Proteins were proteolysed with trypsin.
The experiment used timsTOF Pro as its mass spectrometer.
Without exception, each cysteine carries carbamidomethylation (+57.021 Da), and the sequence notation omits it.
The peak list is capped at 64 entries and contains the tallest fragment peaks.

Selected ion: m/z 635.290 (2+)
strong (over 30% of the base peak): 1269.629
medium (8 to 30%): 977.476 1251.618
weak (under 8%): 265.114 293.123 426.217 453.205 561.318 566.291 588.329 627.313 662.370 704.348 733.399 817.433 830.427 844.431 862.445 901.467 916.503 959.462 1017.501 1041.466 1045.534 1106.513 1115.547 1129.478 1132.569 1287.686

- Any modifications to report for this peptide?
  The answer is no.

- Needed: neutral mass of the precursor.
  Computed: 1268.565 Da. Method: (m/z − 1.00728) × 2.

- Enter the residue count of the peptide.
  A total of 11 residues.

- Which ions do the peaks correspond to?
  265.11 a2, 561.32 y5, 662.37 y6, 733.40 y7, 844.43 y8-H2O, 862.45 y8, 959.46 y9-H2O, 977.48 y9, 1106.51 y10

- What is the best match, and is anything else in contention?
    YEDEATTDVVK | 0.99